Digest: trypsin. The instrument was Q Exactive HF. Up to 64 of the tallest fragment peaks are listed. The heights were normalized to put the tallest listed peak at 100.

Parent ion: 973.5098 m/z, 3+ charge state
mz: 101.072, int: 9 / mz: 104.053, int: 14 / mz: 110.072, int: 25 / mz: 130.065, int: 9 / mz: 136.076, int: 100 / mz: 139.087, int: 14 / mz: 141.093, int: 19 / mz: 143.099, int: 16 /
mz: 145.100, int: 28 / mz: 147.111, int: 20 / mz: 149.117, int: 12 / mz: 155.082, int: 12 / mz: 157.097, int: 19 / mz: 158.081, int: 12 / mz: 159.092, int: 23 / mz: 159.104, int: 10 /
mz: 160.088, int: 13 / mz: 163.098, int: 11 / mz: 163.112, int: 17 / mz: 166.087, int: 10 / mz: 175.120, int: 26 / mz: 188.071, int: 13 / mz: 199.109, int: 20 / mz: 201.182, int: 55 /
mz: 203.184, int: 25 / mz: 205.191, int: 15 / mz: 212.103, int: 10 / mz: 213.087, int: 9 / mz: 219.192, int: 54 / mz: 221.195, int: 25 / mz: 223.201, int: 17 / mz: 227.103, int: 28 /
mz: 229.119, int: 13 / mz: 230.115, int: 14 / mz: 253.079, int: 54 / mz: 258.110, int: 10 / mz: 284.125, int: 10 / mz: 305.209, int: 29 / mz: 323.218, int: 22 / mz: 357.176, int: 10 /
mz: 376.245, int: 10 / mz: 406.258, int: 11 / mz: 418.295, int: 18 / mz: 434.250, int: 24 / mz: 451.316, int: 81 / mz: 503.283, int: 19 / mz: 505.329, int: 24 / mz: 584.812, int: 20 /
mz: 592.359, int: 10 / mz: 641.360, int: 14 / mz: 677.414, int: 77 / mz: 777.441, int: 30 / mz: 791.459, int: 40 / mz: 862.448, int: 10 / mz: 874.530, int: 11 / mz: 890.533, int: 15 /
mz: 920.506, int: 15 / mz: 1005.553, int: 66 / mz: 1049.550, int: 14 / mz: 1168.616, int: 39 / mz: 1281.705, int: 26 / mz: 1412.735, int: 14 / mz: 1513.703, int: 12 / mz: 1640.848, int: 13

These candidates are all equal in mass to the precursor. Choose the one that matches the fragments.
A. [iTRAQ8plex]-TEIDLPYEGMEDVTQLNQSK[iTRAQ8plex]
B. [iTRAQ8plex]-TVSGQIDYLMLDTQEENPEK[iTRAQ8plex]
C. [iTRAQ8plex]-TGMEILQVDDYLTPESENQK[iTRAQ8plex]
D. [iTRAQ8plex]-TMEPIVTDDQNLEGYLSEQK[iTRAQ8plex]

B, which is [iTRAQ8plex]-TVSGQIDYLMLDTQEENPEK[iTRAQ8plex]. The b and y ion matches total 2 for A, 15 for B, 2 for C and 2 for D.

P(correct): 90%
Annotated peaks:
451.316: y1
677.414: y3
791.459: y4
920.506: y5
1049.550: y6
406.258: b1
505.329: b2
592.359: b3
777.441: b5
890.533: b6
1005.553: b7
1168.616: b8
1281.705: b9
1412.735: b10
1640.848: b12
199.109: int(PE-CO)
212.103: int(NP)
227.103: int(PE)
229.119: int(ID)
230.115: int(TQ)
258.110: int(QE)
357.176: int(QID)
101.072: immonium Q
104.053: immonium M
136.076: immonium Y